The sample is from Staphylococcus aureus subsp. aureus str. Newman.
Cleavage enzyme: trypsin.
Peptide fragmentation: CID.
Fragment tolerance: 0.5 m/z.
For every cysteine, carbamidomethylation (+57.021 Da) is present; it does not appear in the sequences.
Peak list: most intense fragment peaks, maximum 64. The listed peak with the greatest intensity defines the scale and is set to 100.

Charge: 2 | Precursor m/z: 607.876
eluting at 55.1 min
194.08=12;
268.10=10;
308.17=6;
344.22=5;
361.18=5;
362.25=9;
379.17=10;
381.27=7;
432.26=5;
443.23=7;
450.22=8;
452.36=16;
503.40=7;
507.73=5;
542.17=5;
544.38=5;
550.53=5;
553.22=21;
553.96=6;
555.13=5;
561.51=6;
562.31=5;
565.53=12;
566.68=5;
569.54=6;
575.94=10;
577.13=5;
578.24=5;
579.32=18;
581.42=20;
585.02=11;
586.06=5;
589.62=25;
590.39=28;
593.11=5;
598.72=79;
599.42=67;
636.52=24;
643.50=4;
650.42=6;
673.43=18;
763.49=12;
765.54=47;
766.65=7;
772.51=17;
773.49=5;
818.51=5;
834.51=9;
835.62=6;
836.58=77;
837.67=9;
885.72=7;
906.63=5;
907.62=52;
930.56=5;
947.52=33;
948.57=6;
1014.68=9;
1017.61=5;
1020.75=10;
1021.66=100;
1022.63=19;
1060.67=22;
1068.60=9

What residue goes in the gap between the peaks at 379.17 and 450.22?
Difference 71.05, in line with alanine (A) (residue mass 71.04).

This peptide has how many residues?
It contains 12 residues.

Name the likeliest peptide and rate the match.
{"GK[Label:13C(6)15N(2)]NAAEAIAILK[Label:13C(6)15N(2)]": 0.99}

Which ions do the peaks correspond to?
b2 (194.08), b3 (308.17), b4-H2O (361.18), b4-NH3 (362.25), b4 (379.17), y3 (381.27), b5-H2O (432.26), b5 (450.22), y4 (452.36), y5 (565.53), y5 isotope (566.68), b6 (579.32), precursor-H2O^2+ (598.72), y6 (636.52), b7 (650.42), b8 (763.49), y7 (765.54), y7 isotope (766.65), y8-H2O (818.51), b9 (834.51), b9 isotope (835.62), y8 (836.58), y8 isotope (837.67), y9 (907.62), b10-NH3 (930.56), b10 (947.52), b10 isotope (948.57), y10 (1021.66), y10 isotope (1022.63), b11 (1060.67)

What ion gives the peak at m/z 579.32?
The annotation at m/z 579.32 is b6, which stands for the first 6 residues (GKNAAE), charge 1+.

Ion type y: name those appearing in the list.
y3, y4, y5, y6, y7, y8, y9 and y10.

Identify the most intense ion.
m/z 1021.66 is assigned as y10, that is, the last 10 residues (NAAEAIAILK), charge 1+.

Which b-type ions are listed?
b2, b3, b4, b5, b6, b7, b8, b9, b10 and b11.